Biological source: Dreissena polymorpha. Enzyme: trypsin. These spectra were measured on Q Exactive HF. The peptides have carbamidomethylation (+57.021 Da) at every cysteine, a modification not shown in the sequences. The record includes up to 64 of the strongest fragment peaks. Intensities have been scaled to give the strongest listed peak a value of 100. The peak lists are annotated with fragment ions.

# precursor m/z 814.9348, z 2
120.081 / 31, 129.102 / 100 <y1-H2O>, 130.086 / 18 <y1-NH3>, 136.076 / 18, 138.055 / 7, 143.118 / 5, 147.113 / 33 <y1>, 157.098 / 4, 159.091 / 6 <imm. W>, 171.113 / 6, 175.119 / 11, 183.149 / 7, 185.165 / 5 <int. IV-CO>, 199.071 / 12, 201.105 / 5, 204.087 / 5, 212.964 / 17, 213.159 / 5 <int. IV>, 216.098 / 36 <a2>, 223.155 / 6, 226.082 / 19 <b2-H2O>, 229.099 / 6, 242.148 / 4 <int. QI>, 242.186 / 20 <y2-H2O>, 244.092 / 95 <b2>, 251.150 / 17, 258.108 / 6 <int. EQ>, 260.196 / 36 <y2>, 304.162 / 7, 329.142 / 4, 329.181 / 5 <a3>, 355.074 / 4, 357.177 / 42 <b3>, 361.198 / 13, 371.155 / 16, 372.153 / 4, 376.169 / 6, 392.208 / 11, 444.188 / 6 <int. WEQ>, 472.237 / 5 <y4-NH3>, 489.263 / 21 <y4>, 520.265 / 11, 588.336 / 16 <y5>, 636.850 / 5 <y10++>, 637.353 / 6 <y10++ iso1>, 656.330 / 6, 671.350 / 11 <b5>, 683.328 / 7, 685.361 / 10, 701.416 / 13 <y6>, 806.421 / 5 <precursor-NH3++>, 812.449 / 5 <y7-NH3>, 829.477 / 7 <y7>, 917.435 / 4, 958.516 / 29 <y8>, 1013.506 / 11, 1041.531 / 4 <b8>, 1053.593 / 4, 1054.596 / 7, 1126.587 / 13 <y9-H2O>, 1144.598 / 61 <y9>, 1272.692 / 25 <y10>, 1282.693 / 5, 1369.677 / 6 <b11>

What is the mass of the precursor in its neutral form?
In daltons, 1627.855, from (m/z − 1.00728) × 2.

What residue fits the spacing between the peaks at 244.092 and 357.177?
Taking the difference yields 113.085, in agreement with leucine or isoleucine (L/I), residue mass 113.084.

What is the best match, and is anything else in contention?
NEIKWEQIVNDIK
Match confidence: secure, 99%

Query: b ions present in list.
b2, b3, b5, b8 and b11.

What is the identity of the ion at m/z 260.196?
The peak at m/z 260.196 is y2: the last 2 residues (IK), charge 1+.

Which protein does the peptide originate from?
C1q domain-containing protein (DPMN_138144, A0A9D4JFC2), residues 43 to 55 (other genes whose proteins hold it: 1).

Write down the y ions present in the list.
y1, y2, y4, y5, y6, y7, y8, y9 and y10.